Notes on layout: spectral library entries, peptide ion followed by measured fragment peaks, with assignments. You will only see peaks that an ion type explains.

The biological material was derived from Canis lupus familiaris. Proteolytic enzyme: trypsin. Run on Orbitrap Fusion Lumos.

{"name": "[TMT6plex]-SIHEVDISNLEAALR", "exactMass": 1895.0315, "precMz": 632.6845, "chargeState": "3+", "peaks": [[910.484, 100, "b6"], [567.345, 90, "b3"], [696.388, 80, "b4"], [430.285, 78, "b2"], [873.481, 40, "y8"], [110.072, 29, "imm. H"], [175.119, 25, "y1"], [230.170, 24, "intact tag"], [539.349, 23, "a3"], [1101.592, 22, "y10"], [559.320, 18, "y5"], [786.447, 14, "y7"], [317.202, 13, "b1"], [398.233, 11, "b5^2"], [672.403, 10, "y6"], [402.291, 9, "a2"], [201.123, 7, "internal IS"], [986.566, 7, "y9"], [102.055, 3, "imm. E"]]}
Certainty: 99%

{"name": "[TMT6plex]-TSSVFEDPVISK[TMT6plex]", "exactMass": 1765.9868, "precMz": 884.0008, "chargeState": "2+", "peaks": [[230.170, 100, "intact tag"], [772.514, 86, "y5"], [995.488, 85, "b7"], [463.307, 59, "y2"], [505.282, 53, "b3"], [376.276, 52, "y1"], [604.351, 44, "b4"], [576.393, 26, "y3"], [331.218, 23, "b1"], [303.222, 22, "a1"], [880.461, 21, "b6"], [875.495, 21, "precursor-NH3^2"], [576.355, 20, "a4"], [751.421, 18, "b5"], [477.286, 14, "a3"], [197.128, 12, "internal PV"], [418.250, 12, "b2"], [1163.643, 11, "y8"], [887.539, 9, "y6"], [977.481, 9, "b7-H2O"], [487.272, 8, "b3-H2O"], [1191.621, 7, "b9"], [120.081, 6, "imm. F"]]}
Certainty: 99%

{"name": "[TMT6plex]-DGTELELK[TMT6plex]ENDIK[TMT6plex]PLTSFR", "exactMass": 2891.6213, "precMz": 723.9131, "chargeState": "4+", "peaks": [[1190.746, 100, "y8"], [230.170, 96, "intact tag"], [1702.892, 86, "b11"], [720.405, 64, "y6"], [2173.230, 61, "b13"], [175.118, 33, "y1"], [2718.517, 31, "b18"], [345.197, 31, "b1"], [874.437, 31, "b6"], [795.131, 25, "b15^3"], [632.309, 24, "b4"], [745.393, 24, "b5"], [710.414, 20, "y10^2"], [2145.241, 19, "a13"], [672.893, 19, "b8^2"], [737.409, 18, "b9^2"], [120.080, 16, "imm. F"], [1587.860, 16, "b10"], [757.434, 14, "b14^3"], [703.381, 12, "y6-NH3"], [409.221, 12, "y3"], [653.389, 12, "y9^2"], [987.527, 12, "b7"], [322.188, 11, "y2"], [1906.121, 10, "y12"]]}
Certainty: 99%

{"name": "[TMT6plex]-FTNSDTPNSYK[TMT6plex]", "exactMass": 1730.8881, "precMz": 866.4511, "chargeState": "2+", "peaks": [[230.170, 100, "intact tag"], [794.388, 46, "b5"], [837.468, 43, "y5"], [376.276, 35, "y1"], [377.238, 30, "b1"], [938.513, 21, "y6"], [895.431, 17, "b6"], [539.336, 15, "y2"], [349.244, 15, "a1"], [1355.678, 12, "y10"], [626.372, 11, "y3"], [478.287, 10, "b2"]]}
Certainty: 99%

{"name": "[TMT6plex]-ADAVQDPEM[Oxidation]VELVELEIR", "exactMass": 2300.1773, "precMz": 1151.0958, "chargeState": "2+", "peaks": [[1408.769, 100, "y12-CH4SO"], [829.425, 83, "b6"], [1119.096, 59, "precursor-CH4SO^2"], [416.234, 41, "b2"], [487.271, 28, "b3"], [586.339, 26, "b4"], [230.170, 20, "intact tag"], [288.203, 20, "y2"], [558.346, 16, "a4"], [714.399, 15, "b5"], [871.526, 13, "y7"], [530.327, 12, "y4"], [1651.854, 10, "y14-CH4SO"], [459.277, 9, "a3"], [1000.571, 8, "y8"], [301.208, 7, "b1"], [1936.995, 7, "y17-CH4SO"]]}
Certainty: 99%

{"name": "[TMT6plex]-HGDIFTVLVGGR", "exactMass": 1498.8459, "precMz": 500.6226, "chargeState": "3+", "peaks": [[539.278, 100, "b3"], [652.362, 36, "b4"], [388.230, 25, "y4"], [120.081, 22, "imm. F"], [882.469, 21, "b6-H2O"], [701.431, 18, "y7"], [289.162, 18, "y3"], [624.368, 17, "a4"], [600.384, 12, "y6"], [272.136, 11, "y3-NH3"], [175.119, 8, "y1"], [230.170, 8, "intact tag"], [185.165, 7, "internal VL-CO"], [799.432, 6, "b5"], [371.204, 6, "y4-NH3"], [213.160, 6, "internal VL"], [201.123, 5, "internal TV"], [173.128, 5, "internal TV-CO"], [158.092, 5, "y1-NH3"], [231.113, 5, "internal FT-H2O"], [367.229, 5, "b1"], [184.118, 4, "b1^2"], [900.480, 3, "b6"], [215.113, 3, "y2-NH3"], [771.437, 3, "a5"], [848.499, 3, "y8"], [424.250, 2, "b2"], [249.124, 2, "internal FT"], [221.128, 2, "internal FT-CO"], [450.742, 2, "b6^2"], [232.140, 2, "y2"], [112.087, 2, "imm. R-NH3"], [484.288, 2, "y5-NH3"], [339.233, 1, "a1"], [157.097, 1, "internal VG"]]}
Certainty: 99%